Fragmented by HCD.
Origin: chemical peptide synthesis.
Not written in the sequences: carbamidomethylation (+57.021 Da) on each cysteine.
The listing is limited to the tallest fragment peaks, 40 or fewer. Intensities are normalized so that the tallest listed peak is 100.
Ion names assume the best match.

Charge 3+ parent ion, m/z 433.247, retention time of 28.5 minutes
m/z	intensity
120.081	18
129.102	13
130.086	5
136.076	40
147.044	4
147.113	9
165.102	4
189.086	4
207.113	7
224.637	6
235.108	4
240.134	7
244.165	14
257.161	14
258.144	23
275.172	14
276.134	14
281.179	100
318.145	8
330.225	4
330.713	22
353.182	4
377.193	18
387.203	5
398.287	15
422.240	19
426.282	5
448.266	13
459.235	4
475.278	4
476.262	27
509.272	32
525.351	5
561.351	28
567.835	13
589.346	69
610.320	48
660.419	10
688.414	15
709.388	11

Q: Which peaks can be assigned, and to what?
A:
ion	m/z
y1 +K	147.113
y2 +Q	275.172
y3 +F	422.240
y4 +S	509.272
y5 +T	610.320
y6 +V	709.388
y10^2	567.835
b3 +YGR	377.193
b4 +V	476.262
b5 +I	589.346
b6 +V	688.414
y1-H2O	129.102
y1-NH3	130.086
y2-H2O	257.161
y2-NH3	258.144
b4-NH3	459.235
a4	448.266
a5	561.351
a6	660.419
int(TS)	189.086
int(SF-CO)	207.113
int(SF)	235.108
int(FQ)	276.134
int(GRVI)	426.282
imm(F)	120.081
imm(Y)	136.076

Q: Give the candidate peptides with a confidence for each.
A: YGRVIVTSFQK
Reliability: almost certain

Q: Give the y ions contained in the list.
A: y1, y2, y3, y4, y5, y6 and y10.

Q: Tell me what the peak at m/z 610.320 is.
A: The peak at m/z 610.320 is y5: the last 5 residues (TSFQK), charge 1+.